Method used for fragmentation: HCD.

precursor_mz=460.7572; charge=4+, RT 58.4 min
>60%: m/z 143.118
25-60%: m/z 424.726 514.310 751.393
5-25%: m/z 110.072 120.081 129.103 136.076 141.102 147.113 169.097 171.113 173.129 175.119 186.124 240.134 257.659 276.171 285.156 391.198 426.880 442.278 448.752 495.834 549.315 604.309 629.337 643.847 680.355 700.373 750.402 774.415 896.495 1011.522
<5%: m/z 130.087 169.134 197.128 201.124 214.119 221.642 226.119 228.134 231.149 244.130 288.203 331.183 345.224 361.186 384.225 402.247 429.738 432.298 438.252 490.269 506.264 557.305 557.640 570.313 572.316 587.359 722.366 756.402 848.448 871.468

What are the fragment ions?
175.12 is y1 | 514.31 is y4 | 257.66 is y4 2+ | 629.34 is y5 | 700.37 is y6 | 896.50 is y8 | 448.75 is y8 2+ | 1011.52 is y9 | 506.26 is y9 2+ | 570.31 is y10 2+ | 643.85 is y11 2+ | 750.40 is y13 2+ | 557.31 is y15 3+ | 171.11 is b2 | 228.13 is b3 | 143.12 is a2 | 169.13 is int(PV-CO) | 186.12 is int(NV-CO) | 197.13 is int(PV) | 214.12 is int(NV) | 244.13 is int(KD) | 276.17 is int(FK) | 285.16 is int(GIN) | 361.19 is int(NVF) | 384.23 is int(GINV) | 391.20 is int(FKD) | 490.27 is int(VFKD) | 120.08 is imm. F | 557.64 is y15 3+ 13C

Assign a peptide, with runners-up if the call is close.
GLGINVFKDPVADPNKR
Conf.: 99%

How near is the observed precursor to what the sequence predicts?
The theoretical value, m/z 460.7573, yields a relative error of -0.3 ppm.

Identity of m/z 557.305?
The annotation at m/z 557.305 is y15 3+, which stands for the last 15 residues (GINVFKDPVADPNKR), charge 3+.

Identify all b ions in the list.
b2 and b3.